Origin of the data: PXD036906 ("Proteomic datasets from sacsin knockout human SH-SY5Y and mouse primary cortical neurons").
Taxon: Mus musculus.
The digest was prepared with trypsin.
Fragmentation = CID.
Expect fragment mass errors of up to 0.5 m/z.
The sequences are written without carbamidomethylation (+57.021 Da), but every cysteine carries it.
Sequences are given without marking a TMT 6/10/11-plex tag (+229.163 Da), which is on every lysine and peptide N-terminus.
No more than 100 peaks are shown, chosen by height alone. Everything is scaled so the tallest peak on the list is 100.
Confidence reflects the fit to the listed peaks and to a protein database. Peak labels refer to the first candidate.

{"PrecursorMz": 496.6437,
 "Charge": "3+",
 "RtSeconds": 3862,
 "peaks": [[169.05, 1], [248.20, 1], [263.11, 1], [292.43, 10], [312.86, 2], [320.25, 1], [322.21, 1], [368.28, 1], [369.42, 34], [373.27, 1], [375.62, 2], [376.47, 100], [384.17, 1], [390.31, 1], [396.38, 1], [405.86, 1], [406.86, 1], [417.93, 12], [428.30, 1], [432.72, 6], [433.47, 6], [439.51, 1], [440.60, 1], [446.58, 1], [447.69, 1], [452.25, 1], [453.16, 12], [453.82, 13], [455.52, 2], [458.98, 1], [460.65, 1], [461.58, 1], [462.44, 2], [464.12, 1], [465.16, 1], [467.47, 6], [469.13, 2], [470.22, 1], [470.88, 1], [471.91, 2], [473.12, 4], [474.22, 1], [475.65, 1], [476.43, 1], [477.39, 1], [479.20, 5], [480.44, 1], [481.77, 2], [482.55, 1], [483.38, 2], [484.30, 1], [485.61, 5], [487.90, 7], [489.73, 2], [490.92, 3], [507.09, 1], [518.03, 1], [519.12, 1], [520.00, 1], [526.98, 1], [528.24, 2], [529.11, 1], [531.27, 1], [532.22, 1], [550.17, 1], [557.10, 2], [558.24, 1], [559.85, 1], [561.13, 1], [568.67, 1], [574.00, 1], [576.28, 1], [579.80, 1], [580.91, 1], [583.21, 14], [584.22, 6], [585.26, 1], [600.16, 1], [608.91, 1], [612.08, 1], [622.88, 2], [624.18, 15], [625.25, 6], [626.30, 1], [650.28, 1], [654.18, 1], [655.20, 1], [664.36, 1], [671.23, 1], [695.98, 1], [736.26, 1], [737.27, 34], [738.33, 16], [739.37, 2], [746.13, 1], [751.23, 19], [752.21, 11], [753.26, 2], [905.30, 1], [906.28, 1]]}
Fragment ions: y5+ 583.21; y5++ 292.43; y7+ 751.23; y7++ 376.47; y8++ 432.72; b4+ 624.18; b5+ 737.27; b5++ 369.42; b6++ 417.93; b7++ 453.16; y9-H2O++ 473.12; y5+ isotope 584.22; b4+ isotope 625.25; b5+ isotope 738.33; y7+ isotope 752.21
Proposed peptides:
* TPPVLPAPLTPR (highly likely, 90%)
Modifications: only the fixed ones
Chemical formula: C67[13C]4H119N16[15N]O17
Calculated mass: 1486.9074 Da
Precursor mass error: +1.2 ppm
Explained intensity: 71%
Backbone bonds with an ion: 4 of 11
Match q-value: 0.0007
Protein: Centrosomal protein of 170 kDa protein B (Cep170b, Q80U49)
Species: Mus musculus
Residues whose order the peaks leave open: T1-V4, P8-R12